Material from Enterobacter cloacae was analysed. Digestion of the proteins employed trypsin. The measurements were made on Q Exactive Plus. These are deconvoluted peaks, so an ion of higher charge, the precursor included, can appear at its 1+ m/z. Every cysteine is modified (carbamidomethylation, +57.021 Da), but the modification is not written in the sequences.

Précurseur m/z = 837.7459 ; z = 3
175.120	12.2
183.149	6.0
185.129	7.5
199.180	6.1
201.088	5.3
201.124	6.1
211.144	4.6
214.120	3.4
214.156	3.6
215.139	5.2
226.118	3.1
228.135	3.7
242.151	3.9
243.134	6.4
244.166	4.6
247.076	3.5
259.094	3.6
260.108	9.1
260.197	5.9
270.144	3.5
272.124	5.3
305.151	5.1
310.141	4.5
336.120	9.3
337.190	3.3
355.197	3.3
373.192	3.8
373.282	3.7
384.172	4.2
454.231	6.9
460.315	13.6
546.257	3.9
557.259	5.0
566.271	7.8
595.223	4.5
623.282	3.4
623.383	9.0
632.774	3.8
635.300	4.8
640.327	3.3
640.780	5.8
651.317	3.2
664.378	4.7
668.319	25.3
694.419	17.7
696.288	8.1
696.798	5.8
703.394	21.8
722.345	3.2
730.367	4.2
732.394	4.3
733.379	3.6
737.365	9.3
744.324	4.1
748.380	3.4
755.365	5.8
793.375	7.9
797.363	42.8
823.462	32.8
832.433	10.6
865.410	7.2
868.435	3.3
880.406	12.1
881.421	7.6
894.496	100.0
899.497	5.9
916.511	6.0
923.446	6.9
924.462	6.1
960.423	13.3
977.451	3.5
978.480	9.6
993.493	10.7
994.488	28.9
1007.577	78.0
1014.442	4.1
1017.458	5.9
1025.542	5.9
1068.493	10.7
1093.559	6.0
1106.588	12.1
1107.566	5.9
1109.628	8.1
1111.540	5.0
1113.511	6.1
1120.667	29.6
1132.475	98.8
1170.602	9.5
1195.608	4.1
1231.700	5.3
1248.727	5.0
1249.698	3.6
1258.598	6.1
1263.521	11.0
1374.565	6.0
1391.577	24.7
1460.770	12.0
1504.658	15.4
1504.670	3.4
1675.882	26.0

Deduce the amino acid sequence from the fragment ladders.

From precursor m/z 837.7459 and charge 3+, the neutral mass comes to 2510.216 Da.

The y ions, taken from the C-terminus, build up from water plus a proton (19.018):
y2 260.197: +241.179 = possibly K + L/I
y3 373.282: +113.085 = L/I
y4 460.315: +87.033 = S
y5 623.383: +163.068 = Y
y6 694.419: +71.036 = A
y7 823.462: +129.043 = E
y8 894.496: +71.034 = A
y9 1007.577: +113.081 = L/I
y10 1120.667: +113.090 = L/I
y11 1248.727: +128.060 = Q
Going from the last y ion to the whole peptide (MH+): 1262.50 = a gap (residues unknown)

b ions in order from the N-terminus, measured from a proton (1.007):
b ion 384.172: +383.165 = a gap (residues unknown)
b ion 668.319: +284.147 = possibly F + H, or Q + R
b ion 797.363: +129.044 = E
b ion 960.423: +163.060 = Y
b ion 1017.458: +57.035 = G
b ion 1132.475: +115.017 = D
b ion 1263.521: +131.046 = M
b ion 1391.577: +128.056 = Q
b ion 1504.658: +113.081 = L/I

Partial sequence: (383.165 Da)(284.147 Da)EYGDMQLLAEAYSL(241.179 Da). Each L may be isoleucine.

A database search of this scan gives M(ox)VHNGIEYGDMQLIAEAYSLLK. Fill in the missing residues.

383.165 Da is M(ox)VH, whose residues add up to 383.163.
284.147 Da is NGI, whose residues add up to 284.148.
241.179 Da is LK, whose residues add up to 241.179.
Whole peptide: calculated 2510.219 Da, measured 2510.216.

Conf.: almost certain
Fragment assignments: {"185.129": "int. IA", "201.088": "int. AE", "201.124": "int. SL", "214.156": "int. QL-CO", "215.139": "int. IE-CO", "242.151": "int. QL", "243.134": "int. IE", "247.076": "int. DM", "260.108": "int. MQ", "260.197": "y2", "272.124": "int. AEA", "336.120": "int. YGD", "373.192": "int. MQL", "373.282": "y3", "384.172": "b3", "460.315": "y4", "623.383": "y5", "640.327": "a6", "668.319": "b6", "694.419": "y6", "696.288": "b12++", "744.324": "b13-NH3++", "797.363": "b7", "823.462": "y7", "894.496": "y8", "960.423": "b8", "1007.577": "y9", "1017.458": "b9", "1120.667": "y10", "1132.475": "b10", "1231.700": "y11-NH3", "1248.727": "y11", "1263.521": "b11", "1374.565": "b12-NH3", "1391.577": "b12", "1504.658": "b13"}